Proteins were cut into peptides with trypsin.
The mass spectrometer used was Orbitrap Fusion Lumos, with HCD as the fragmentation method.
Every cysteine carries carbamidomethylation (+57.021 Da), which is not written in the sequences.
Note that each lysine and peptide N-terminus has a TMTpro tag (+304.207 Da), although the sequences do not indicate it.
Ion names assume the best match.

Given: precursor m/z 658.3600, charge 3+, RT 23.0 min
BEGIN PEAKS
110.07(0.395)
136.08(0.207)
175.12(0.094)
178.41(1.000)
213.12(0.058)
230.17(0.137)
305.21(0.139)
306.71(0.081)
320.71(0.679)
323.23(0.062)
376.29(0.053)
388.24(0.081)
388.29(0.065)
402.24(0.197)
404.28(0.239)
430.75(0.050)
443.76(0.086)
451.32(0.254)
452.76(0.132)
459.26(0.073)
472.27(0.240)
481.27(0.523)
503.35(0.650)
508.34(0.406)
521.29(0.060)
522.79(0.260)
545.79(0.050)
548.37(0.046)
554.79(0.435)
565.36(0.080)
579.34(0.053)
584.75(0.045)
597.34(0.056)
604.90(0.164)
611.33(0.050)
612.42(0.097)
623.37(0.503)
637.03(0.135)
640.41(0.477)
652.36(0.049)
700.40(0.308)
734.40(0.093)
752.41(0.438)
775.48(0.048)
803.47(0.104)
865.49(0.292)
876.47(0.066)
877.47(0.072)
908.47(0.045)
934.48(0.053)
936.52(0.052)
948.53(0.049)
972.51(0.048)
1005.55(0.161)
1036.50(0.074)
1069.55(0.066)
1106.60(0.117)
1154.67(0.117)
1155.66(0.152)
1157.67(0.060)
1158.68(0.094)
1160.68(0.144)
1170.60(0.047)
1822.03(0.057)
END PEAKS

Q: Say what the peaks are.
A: y1 451.32 | y2 508.34 | y3 623.37 | y4 752.41 | y5 865.49 | y7 1069.55 | y8 1170.60 | b1 404.28 | b2 503.35 | b3 640.41 | b3++ 320.71 | b4 803.47 | b4++ 402.24 | b5++ 452.76 | b6++ 481.27 | b7++ 554.79 | b8++ 611.33 | y4-H2O 734.40 | y6-CH4SO 948.53 | y7-CH4SO 1005.55 | y8-CH4SO 1106.60 | b5-H2O++ 443.76 | b6-H2O++ 472.27 | b7-H2O++ 545.79 | a1 376.29 | a3 612.42 | a4 775.48 | parent-CH4SO+++ 637.03 | parent-H2O+++ 652.36 | immonium H 110.07 | immonium Y 136.08 | cleaved tag 305.21

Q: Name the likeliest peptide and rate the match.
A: VVHYTGM(ox)LEDGK (confident)

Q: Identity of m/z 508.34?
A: Peak m/z 508.34 -> y2: the last 2 residues (GK), charge 1+.

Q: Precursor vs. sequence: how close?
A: Theoretical m/z 658.3601; mass error -0.2 ppm.